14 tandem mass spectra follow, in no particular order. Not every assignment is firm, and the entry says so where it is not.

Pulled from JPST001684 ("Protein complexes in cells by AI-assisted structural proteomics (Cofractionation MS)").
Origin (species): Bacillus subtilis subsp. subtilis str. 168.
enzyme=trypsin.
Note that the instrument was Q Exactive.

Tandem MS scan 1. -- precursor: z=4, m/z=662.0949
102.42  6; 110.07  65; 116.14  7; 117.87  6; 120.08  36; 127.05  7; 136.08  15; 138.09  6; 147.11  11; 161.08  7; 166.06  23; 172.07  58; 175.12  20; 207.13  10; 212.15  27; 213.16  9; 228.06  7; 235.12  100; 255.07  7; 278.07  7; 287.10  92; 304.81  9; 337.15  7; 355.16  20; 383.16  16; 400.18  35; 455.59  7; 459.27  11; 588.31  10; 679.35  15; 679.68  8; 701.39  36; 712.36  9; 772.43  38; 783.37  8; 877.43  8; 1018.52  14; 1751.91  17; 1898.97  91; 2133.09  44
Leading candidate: NGDLLPHFITVRN(+0.98)GNSHAIENVAR
P(correct): 70%
Alternative assignments: NGDLLPHFITVRNGN(+0.98)SHAIENVAR (15%)
Same sequence; the site is what is uncertain.
Source protein: Glycine--tRNA ligase beta subunit (glyS, P54381)
Species: Bacillus subtilis
Interpreted peaks (best match): 175.12 y1, 588.31 y5, 701.39 y6, 772.43 y7, 1751.91 y16, 1898.97 y17, 1018.52 y18(2+), 679.35 y18(3+), 2133.09 y19, 172.07 b2, 287.10 b3, 400.18 b4, 383.16 b4-NH3, 207.13 int PH-CO, 235.12 int PH, 110.07 Imm-H, 120.08 Imm-F

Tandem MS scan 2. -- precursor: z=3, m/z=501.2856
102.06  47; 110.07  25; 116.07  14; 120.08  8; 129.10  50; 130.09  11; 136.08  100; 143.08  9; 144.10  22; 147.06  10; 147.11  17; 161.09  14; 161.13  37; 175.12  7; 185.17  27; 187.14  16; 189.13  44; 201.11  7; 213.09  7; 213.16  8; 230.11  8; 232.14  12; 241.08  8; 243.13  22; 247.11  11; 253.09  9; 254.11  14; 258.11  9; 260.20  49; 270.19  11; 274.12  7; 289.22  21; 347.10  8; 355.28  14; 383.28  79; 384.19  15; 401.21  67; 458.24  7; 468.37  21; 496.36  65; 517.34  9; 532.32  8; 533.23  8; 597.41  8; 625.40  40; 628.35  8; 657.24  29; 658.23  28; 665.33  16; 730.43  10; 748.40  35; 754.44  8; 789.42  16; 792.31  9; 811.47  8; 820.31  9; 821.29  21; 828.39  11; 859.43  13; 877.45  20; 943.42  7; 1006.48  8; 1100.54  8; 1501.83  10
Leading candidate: RLLIEEGC[+71.0371]DIK[+14.0157]K
P(correct): 40%
Alternative assignments: none
Interpreted peaks: 147.11 y1, 289.22 y2, 517.34 y4, 748.40 y6, 877.45 y7, 1006.48 y8, 270.19 b2, 383.28 b3, 496.36 b4, 625.40 b5, 754.44 b6, 811.47 b7, 1100.54 b9, 129.10 y1-H2O, 130.09 y1-NH3, 859.43 y7-H2O, 355.28 a3, 468.37 a4, 597.41 a5, 347.10 int GC[+71.0371]D, 102.06 Imm-E

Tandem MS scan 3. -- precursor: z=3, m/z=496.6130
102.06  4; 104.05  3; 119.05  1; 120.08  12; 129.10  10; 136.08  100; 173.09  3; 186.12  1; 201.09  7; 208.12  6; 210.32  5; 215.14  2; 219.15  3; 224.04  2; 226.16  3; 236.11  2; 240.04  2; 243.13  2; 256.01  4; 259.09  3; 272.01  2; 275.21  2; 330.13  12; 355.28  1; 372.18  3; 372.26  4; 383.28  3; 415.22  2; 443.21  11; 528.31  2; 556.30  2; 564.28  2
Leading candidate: no confident match

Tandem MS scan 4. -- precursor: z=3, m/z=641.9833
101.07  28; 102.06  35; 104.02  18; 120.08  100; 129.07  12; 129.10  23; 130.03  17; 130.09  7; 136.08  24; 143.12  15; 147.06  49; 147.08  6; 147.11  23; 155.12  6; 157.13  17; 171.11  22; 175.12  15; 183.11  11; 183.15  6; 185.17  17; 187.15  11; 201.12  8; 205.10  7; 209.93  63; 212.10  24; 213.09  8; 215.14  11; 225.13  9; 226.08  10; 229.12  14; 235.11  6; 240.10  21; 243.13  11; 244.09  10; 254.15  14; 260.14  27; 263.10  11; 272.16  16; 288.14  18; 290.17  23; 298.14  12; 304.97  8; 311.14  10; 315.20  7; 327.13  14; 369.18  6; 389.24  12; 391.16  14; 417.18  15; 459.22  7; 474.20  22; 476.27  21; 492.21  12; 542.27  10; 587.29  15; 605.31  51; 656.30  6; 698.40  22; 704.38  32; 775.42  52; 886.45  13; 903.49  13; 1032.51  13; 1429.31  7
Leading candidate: FDQTIC[+71.0371]LEQAVESVE[+14.0157]K
P(correct): 40%
Alternative assignments: none
Interpreted peaks: 147.11 y1, 290.17 y2, 389.24 y3, 476.27 y4, 605.31 y5, 704.38 y6, 775.42 y7, 903.49 y8, 1032.51 y9, 263.10 b2, 391.16 b3, 492.21 b4, 129.10 y1-H2O, 130.09 y1-NH3, 272.16 y2-H2O, 886.45 y8-NH3, 474.20 b4-H2O, 587.29 b5-H2O, 235.11 a2, 417.18 int C[+71.0371]LE, 101.07 Imm-Q, 102.06 Imm-E, 120.08 Imm-F

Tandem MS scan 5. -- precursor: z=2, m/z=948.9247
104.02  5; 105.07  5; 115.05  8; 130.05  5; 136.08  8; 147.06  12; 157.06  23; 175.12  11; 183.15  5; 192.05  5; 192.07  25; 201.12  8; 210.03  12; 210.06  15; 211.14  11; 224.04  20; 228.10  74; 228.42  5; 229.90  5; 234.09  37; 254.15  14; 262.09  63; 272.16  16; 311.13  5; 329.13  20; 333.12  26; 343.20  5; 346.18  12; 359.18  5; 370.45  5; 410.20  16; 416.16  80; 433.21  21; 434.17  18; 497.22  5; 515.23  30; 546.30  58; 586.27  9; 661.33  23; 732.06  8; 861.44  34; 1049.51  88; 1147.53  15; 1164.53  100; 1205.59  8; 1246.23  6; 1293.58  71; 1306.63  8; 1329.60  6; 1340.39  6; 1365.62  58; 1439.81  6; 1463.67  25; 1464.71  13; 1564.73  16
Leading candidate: SC[+71.0371]ATVAEN[+0.9840]GMSIDLSGNR
P(correct): 90%
Alternative assignments: none
Source protein: Putative formate dehydrogenase YrhE (yrhE, Q795Y4)
Species: Bacillus subtilis
Interpreted peaks: 175.12 y1, 346.18 y3, 433.21 y4, 546.30 y5, 661.33 y6, 861.44 y8, 1049.51 y10, 1164.53 y11, 1293.58 y12, 1463.67 y14, 1564.73 y15, 262.09 b2, 333.12 b3, 434.17 b4, 416.16 b4-H2O, 515.23 b5-H2O, 586.27 b6-H2O, 234.09 a2, 201.12 int TV, 254.15 int ATV-H2O, 272.16 int ATV, 343.20 int ATVA

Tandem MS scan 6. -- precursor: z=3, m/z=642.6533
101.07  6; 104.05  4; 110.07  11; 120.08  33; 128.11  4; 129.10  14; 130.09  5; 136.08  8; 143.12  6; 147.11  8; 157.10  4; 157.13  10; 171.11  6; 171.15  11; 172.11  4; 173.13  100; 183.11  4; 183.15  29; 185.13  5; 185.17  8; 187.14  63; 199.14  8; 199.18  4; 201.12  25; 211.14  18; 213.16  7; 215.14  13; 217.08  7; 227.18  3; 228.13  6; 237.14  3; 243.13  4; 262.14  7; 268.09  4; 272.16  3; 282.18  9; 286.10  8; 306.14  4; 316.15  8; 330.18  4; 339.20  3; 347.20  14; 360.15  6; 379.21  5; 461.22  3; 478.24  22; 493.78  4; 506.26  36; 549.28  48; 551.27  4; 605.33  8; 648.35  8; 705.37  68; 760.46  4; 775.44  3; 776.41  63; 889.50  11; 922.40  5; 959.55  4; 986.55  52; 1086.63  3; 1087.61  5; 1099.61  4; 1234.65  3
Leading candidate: SIDTSMGFTPLAGVAMGTR(+14.02)
P(correct): 90%
Alternative assignments: none
Modified residues: methylation on R19
Elemental formula: C82H136N22O27S2
Calculated mass: 1924.9387 Da
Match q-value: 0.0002
Source protein: Acetate kinase (ackA, P37877)
Species: Bacillus subtilis
Stretches of unproven order: S1-I2, T4-G7, F8-T9, G17-R19
Interpreted peaks: 347.20 y3, 478.24 y4, 549.28 y5, 648.35 y6, 705.37 y7, 776.41 y8, 889.50 y9, 986.55 y10, 493.78 y10(2+), 1234.65 y12, 201.12 b2, 316.15 b3, 172.11 y1-NH3, 330.18 y3-NH3, 461.22 y4-NH3, 183.11 b2-H2O, 922.40 b9-H2O, 173.13 a2, 129.10 int GV-CO, 143.12 int VA-CO, 157.10 int GV, 157.13 int LA-CO, 171.11 int VA, 183.15 int PL-CO, 185.13 int LA, 211.14 int PL, 217.08 int DT, 228.13 int AGV, 282.18 int PLA, 306.14 int GFT, 339.20 int PLAG, 104.05 Imm-M, 120.08 Imm-F

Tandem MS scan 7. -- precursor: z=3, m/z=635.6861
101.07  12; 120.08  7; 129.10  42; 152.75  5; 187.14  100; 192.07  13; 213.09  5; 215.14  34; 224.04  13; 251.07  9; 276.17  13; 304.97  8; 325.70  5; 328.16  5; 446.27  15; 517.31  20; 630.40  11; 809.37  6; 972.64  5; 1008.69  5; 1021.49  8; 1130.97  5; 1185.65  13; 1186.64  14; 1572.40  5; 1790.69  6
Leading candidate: TLETFKPVNSGTLASLGR(+14.02)
P(correct): 35%
Alternative assignments: none
Interpreted peaks: 446.27 y4, 517.31 y5, 630.40 y6, 1185.65 y12, 215.14 b2, 187.14 a2, 276.17 int FK, 120.08 Imm-F

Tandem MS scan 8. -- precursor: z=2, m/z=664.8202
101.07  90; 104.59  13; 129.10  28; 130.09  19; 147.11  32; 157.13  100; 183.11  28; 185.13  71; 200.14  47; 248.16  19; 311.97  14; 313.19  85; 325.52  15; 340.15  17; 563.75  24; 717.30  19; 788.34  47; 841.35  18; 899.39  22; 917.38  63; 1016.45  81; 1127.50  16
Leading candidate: ALQVEADN(-17.03)EQTK
P(correct): 55%
Alternative assignments: ALQVEADNEQ(-17.03)TK (20%)
Same sequence; the site is what is uncertain.
Interpreted peaks (best match): 147.11 y1, 248.16 y2, 717.30 y6, 788.34 y7, 917.38 y8, 1016.45 y9, 185.13 b2, 313.19 b3, 129.10 y1-H2O, 130.09 y1-NH3, 899.39 y8-H2O, 1127.50 y10-NH3, 563.75 y10-H2O(2+), 157.13 a2, 101.07 Imm-Q

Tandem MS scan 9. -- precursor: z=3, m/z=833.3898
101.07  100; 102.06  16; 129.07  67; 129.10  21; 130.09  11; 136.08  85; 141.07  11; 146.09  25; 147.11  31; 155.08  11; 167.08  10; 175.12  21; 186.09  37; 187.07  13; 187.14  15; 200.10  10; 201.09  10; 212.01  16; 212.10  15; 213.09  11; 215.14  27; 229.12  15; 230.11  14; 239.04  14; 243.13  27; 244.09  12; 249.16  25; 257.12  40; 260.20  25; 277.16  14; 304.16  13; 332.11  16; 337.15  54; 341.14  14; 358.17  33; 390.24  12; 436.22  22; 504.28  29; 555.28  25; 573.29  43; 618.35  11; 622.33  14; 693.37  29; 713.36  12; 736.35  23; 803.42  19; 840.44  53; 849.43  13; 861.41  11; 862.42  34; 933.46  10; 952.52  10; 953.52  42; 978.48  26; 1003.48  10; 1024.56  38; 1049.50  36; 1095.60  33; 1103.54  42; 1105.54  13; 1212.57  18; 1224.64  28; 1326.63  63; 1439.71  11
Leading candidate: AGQTDDLEQTINYAELYH[+15.9949]VC[+71.0371]K
P(correct): 25%
Alternative assignments: none
Interpreted peaks: 147.11 y1, 573.29 y4, 736.35 y5, 849.43 y6, 978.48 y7, 1049.50 y8, 1212.57 y9, 1326.63 y10, 1439.71 y11, 129.07 b2, 257.12 b3, 358.17 b4, 129.10 y1-H2O, 130.09 y1-NH3, 341.14 b4-NH3, 101.07 a2, 332.11 int TDD, 102.06 Imm-E, 136.08 Imm-Y

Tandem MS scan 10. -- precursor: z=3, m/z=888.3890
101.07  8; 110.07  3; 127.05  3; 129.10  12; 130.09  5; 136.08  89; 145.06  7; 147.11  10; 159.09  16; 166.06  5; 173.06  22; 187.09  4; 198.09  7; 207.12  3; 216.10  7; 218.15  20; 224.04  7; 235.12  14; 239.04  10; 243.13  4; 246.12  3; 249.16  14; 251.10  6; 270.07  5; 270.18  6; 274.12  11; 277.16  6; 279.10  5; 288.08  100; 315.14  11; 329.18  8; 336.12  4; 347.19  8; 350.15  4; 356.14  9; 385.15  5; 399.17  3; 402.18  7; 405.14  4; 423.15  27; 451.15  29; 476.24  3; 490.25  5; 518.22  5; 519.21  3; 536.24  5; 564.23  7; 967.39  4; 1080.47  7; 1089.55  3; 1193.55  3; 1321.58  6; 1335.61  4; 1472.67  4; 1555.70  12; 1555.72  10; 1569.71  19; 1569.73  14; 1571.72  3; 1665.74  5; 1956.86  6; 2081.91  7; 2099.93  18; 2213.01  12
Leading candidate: DGDYIESWQPHDMTEQQIE(+14.02)EAK
P(correct): 55%
Alternative assignments: DGDYIESWQPHDMTE(+14.02)QQIEEAK (30%)
Same sequence; the site is what is uncertain.
Source protein: Formate-dependent phosphoribosylglycinamide formyltransferase (purT, P39771)
Species: Bacillus subtilis
Interpreted peaks (best match): 147.11 y1, 218.15 y2, 347.19 y3, 490.25 y4, 1089.55 y9, 1335.61 y11, 1472.67 y12, 1569.73 y13, 2099.93 y17, 2213.01 y18, 173.06 b2, 288.08 b3, 451.15 b4, 564.23 b5, 129.10 y1-H2O, 130.09 y1-NH3, 329.18 y3-H2O, 2081.91 y17-H2O, 270.07 b3-H2O, 145.06 a2, 423.15 a4, 536.24 a5, 207.12 int PH-CO, 235.12 int PH, 243.13 int IE, 246.12 int SW-CO, 249.16 int YI-CO, 251.10 int DY-CO, 274.12 int SW, 277.16 int YI, 279.10 int DY, 315.14 int WQ, 336.12 int GDY, 350.15 int PHD, 402.18 int SWQ, 101.07 Imm-Q, 110.07 Imm-H, 136.08 Imm-Y, 159.09 Imm-W

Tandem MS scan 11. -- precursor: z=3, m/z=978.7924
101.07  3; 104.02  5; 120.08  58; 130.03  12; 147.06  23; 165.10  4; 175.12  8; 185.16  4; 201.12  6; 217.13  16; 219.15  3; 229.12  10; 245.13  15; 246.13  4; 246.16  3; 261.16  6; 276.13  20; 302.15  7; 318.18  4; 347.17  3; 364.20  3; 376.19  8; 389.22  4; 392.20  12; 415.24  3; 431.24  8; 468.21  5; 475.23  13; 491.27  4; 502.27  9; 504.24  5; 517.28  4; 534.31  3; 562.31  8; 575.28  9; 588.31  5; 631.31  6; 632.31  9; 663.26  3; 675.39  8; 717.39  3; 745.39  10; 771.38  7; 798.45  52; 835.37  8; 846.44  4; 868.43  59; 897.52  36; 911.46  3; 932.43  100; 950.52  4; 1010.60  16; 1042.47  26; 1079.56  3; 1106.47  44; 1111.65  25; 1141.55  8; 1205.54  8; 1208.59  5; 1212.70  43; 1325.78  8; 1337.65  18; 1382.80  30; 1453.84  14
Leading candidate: LMGLFIFQEEEPFFVC[+71.0371]PGM[+15.9949]EAGQAR picked at isotope +1
P(correct): 90%
Alternative assignments: none
Source protein: Putative dipeptidase YkvY (ykvY, O31689)
Species: Bacillus subtilis
Interpreted peaks: 175.12 y1, 246.16 y2, 431.24 y4, 502.27 y5, 631.31 y6, 835.37 y8, 932.43 y9, 1106.47 y10, 1205.54 y11, 245.13 b2, 302.15 b3, 415.24 b4, 562.31 b5, 675.39 b6, 950.52 b8, 1079.56 b9, 1208.59 b10, 1337.65 b11, 771.38 y8-CH4SO, 868.43 y9-CH4SO, 1042.47 y10-CH4SO, 1141.55 y11-CH4SO, 217.13 a2, 534.31 a5, 318.18 int GLF, 389.22 int IFQ, 392.20 int PFF, 491.27 int PFFV, 101.07 Imm-Q, 120.08 Imm-F

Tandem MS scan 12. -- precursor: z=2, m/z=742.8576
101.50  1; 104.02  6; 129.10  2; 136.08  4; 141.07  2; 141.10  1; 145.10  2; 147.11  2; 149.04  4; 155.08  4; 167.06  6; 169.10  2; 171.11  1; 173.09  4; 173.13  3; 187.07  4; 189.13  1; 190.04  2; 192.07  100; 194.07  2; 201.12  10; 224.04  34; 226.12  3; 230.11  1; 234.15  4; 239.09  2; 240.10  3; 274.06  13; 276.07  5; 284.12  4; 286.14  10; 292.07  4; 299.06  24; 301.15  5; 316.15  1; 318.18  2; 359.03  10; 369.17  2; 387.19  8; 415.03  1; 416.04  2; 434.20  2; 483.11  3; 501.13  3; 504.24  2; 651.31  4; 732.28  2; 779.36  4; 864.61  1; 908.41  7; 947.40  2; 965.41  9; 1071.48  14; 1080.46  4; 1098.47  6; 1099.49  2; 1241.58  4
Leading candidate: ATAGLYEQFGEER(+14.02)
P(correct): 55%
Alternative assignments: ATAGLYEQFGEE(+14.02)R (30%)
Same sequence; the site is what is uncertain.
Source protein: 2-oxoisovalerate dehydrogenase subunit beta (bfmBAB, P37941)
Species: Bacillus subtilis
Interpreted peaks (best match): 189.13 y1, 318.18 y2, 504.24 y4, 651.31 y5, 779.36 y6, 908.41 y7, 1071.48 y8, 1241.58 y10, 173.09 b2, 301.15 b4, 155.08 b2-H2O, 226.12 b3-H2O, 145.10 a2, 136.08 Imm-Y

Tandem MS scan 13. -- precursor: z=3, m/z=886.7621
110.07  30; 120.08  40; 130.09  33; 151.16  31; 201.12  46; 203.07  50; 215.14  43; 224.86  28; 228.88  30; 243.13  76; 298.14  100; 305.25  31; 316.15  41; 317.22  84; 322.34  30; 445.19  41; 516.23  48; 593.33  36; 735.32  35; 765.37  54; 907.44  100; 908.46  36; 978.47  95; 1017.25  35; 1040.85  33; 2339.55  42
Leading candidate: N(+0.98)SIEATDGTPAHLQMLAAAGDFEGLK
P(correct): 90%
Alternative assignments: none
Modified residues: deamidation on N1
Elemental formula: C114H180N30O41S
Calculated mass: 2657.2643 Da
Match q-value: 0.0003
Source protein: Surfactin synthase subunit 1 (srfAA, P27206)
Species: Bacillus subtilis
Stretches of unproven order: N1-S2, T6-L16, G20-D21, F22-E23, G24-K26
Interpreted peaks: 317.22 y3, 593.33 y5, 765.37 y7, 907.44 y9, 978.47 y10, 203.07 b2, 316.15 b3, 445.19 b4, 516.23 b5, 130.09 y1-NH3, 298.14 b3-H2O, 201.12 int SI, 215.14 int IE-CO, 243.13 int IE, 110.07 Imm-H, 120.08 Imm-F

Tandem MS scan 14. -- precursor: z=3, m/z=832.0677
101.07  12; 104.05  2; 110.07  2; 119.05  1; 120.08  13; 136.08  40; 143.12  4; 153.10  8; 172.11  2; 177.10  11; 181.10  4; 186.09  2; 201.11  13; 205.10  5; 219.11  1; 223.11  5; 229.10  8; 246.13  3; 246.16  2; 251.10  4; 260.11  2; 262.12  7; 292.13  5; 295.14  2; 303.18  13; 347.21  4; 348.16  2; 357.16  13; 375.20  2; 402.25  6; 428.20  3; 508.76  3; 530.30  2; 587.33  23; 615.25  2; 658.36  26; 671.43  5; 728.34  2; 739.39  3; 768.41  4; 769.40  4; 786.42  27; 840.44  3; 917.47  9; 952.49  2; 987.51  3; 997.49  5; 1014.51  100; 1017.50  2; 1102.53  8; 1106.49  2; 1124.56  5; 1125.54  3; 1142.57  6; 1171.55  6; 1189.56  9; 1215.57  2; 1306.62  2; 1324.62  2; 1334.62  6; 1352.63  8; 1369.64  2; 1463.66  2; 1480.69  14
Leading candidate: GFGILNHTFDSYQPMQAGQVGGR(+14.02)
P(correct): 90%
Alternative assignments: none
Modified residues: methylation on R23
Elemental formula: C110H164N32O33S
Calculated mass: 2493.1859 Da
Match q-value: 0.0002
Source protein: Large ribosomal subunit assembly factor BipA (bipA, O07631)
Species: Bacillus subtilis
Stretches of unproven order: G1-F2, L5-H7, G22-R23
Interpreted peaks: 246.16 y2, 303.18 y3, 402.25 y4, 530.30 y5, 587.33 y6, 658.36 y7, 786.42 y8, 917.47 y9, 1014.51 y10, 1142.57 y11, 205.10 b2, 262.12 b3, 375.20 b4, 739.39 b7, 840.44 b8, 987.51 b9, 1102.53 b10, 1189.56 b11, 1352.63 b12, 1480.69 b13, 172.11 y1-NH3, 769.40 y8-NH3, 997.49 y10-NH3, 1125.54 y11-NH3, 1171.55 b11-H2O, 1334.62 b12-H2O, 1463.66 b13-NH3, 177.10 a2, 347.21 a4, 186.09 int GQ, 201.11 int PM-CO, 223.11 int SY-CO, 229.10 int PM, 251.10 int SY, 260.11 int MQ, 292.13 int YQ, 357.16 int QPM, 428.20 int PMQA, 101.07 Imm-Q, 104.05 Imm-M, 110.07 Imm-H, 120.08 Imm-F, 136.08 Imm-Y